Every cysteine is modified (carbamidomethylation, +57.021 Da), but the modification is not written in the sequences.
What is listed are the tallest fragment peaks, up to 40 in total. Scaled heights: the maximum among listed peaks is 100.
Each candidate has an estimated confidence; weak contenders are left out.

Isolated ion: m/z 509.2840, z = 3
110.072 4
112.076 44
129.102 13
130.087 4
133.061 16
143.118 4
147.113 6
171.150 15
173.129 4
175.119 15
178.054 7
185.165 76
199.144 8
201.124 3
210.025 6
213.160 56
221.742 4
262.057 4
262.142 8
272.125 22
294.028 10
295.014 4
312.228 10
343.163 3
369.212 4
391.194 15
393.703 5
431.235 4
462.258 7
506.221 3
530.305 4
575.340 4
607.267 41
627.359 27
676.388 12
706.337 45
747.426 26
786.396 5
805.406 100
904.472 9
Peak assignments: 110.072 [immonium H], 143.118 [a2], 175.119 [y1], 393.703 [b7^2], 431.235 [y4], 530.305 [y5], 627.359 [y6], 786.396 [b7]
Sequence: LGVNHHQIPVNAAR (prob. 90%)
Cleavages seen: 5 of 13
Precursor neutral mass: 1524.830 Da
Residues whose order the peaks leave open: L1-Q7, N11-A13

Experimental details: Enzymatic digestion was performed using trypsin. Mass spectrometer used: Orbitrap Fusion. Fragments with a clear isotope pattern were recalculated as singly charged ions.